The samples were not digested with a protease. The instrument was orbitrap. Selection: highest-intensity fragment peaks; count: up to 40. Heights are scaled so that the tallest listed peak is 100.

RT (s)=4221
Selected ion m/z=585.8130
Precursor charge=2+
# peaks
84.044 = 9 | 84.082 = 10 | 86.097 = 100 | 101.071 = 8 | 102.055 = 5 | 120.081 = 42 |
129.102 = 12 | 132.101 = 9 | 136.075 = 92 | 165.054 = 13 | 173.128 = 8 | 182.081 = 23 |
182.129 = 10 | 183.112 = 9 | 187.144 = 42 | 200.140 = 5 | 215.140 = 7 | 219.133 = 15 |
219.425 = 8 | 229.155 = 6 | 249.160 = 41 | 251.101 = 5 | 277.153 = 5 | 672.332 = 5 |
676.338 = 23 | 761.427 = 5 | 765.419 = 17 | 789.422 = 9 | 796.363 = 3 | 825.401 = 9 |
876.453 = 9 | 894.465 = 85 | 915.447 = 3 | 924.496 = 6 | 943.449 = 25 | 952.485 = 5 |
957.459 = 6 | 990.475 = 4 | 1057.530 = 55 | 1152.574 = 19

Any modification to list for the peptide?
No, nothing to report.

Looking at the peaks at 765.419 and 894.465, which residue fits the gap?
The peaks are 129.046 apart, matching glutamate (E) with residue mass 129.043.

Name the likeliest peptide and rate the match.
1. IYENRIYSL (confident, 99%)

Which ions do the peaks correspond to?
- imm(E-H2O), 84.044
- imm(L/I), 86.097
- imm(E), 102.055
- y(1), 132.101
- imm(Y), 136.075
- y(2), 219.133
- a(2), 249.160
- int YS, 251.101
- b(2), 277.153
- b(5), 676.338
- a(6), 761.427
- y(6), 765.419
- b(6), 789.422
- y(7)-H2O, 876.453
- y(7), 894.465
- a(7), 924.496
- b(7), 952.485
- y(8), 1057.530

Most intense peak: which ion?
m/z: 86.097 | Ion: imm(L/I) | Description: the immonium ion of leucine or isoleucine

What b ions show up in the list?
b2, b5, b6 and b7.

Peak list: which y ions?
y1, y2, y6, y7 and y8.